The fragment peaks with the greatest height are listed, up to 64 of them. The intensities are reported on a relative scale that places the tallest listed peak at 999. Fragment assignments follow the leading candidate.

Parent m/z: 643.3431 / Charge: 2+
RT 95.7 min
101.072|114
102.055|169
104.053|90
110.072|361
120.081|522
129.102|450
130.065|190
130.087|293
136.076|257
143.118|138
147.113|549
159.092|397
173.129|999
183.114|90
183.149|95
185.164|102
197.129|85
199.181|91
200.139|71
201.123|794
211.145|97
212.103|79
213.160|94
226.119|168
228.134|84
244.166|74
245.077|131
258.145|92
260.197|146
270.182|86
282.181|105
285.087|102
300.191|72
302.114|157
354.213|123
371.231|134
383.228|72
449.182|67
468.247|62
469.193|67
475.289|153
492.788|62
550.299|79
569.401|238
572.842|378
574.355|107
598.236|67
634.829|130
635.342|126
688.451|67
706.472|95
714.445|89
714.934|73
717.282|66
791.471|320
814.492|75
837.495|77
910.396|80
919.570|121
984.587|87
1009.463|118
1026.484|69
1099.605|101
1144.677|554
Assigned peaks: y1 +K at 147.113; y2 +L at 260.197; y5 +PIV at 569.401; y6 +H at 706.472; y7 +M at 837.495; y8 +F at 984.587; y8++ at 492.788; y9 +D at 1099.605; y9++ at 550.299; b2 +WD at 302.114; b3 +F at 449.182; b5 +MH at 717.282; b8 +PIV at 1026.484; y1-H2O at 129.102; y1-NH3 at 130.087; parent-NH3++ at 634.829; M immonium at 104.053; H immonium at 110.072; F immonium at 120.081; W immonium at 159.092
Proposed sequence: WDFMHPIVLK
Probability correct: 0.99
PTMs: none; Elemental formula: C63H92N14O13S; Precursor mass error: +2.1 ppm; Share of listed intensity explained: 36%; Bond coverage: 7 of 9; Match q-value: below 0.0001; Protein match: Cullin-5 (Cul5, Q9D5V5); Residues: 19-28; Taxon: Mus musculus; Residues the ladder does not order: P6-V8
Looks chimeric with: SLVTVLGIPQKPIITGYK/3 at m/z 643.06, with b2 at 201.123; b3 at 300.191; y4 at 468.247; y7 at 791.471; y10 at 1144.677

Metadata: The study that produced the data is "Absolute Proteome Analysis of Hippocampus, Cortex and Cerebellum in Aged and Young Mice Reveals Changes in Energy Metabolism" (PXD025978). Origin (species): Mus musculus. Conditions of this sample: strain: C57BL/10J; extract: SDS lysate, MED FASP LysC and trypsin digest. The protease used was trypsin. Spectra were acquired by HCD fragmentation; the instrument was Q Exactive HF.